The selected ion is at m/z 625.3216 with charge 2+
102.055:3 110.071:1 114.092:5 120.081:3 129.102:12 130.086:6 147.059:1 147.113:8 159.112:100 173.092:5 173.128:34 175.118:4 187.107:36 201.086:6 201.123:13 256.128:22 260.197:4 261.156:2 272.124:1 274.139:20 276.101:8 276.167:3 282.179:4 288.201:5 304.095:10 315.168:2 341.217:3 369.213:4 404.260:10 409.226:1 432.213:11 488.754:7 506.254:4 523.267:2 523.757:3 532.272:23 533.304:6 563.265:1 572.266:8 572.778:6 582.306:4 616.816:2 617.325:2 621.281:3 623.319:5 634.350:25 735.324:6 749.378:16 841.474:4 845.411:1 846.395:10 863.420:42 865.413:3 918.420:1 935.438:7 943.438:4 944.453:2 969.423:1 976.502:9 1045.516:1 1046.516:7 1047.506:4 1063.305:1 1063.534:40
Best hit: SVSLNDTETRK
Certainty: very high, 99%
Other contenders: nothing close
Elemental formula: C50H88N16O21
Calculated mass: 1248.6310 Da
Precursor error: -1.9 ppm
Intensity explained: 76%
Backbone bonds with an ion: 8 of 10
Observed mass: 1248.629 Da
Peak assignments:
m/z 159.112: a2
m/z 863.420: y7
m/z 1063.534: y9
m/z 187.107: b2
m/z 173.128: internal SL-CO
m/z 634.350: y5
m/z 532.272: y9²⁺
m/z 256.128: b3-H2O
m/z 274.139: b3
m/z 749.378: y6
m/z 201.123: internal SL
m/z 129.102: y1-H2O
m/z 432.213: y7²⁺
m/z 404.260: y3
m/z 976.502: y8
m/z 147.113: y1
m/z 1046.516: y9-NH3
m/z 488.754: y8²⁺
m/z 533.304: y4
m/z 130.086: y1-NH3
m/z 369.213: b4-H2O
m/z 102.055: immonium E
m/z 523.757: y9-NH3²⁺
m/z 315.168: internal SLN
m/z 617.325: y5-NH3
m/z 523.267: y9-H2O²⁺
m/z 845.411: y7-H2O
m/z 1045.516: y9-H2O

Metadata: Sample source (organism): Homo sapiens. Conditions of this sample: run type: fraction series; strain: MHCC97H; material: cells; health: hepatocellular carcinoma; method: Q Exactive, data-dependent LC-MS/MS. Ions fragmented via HCD.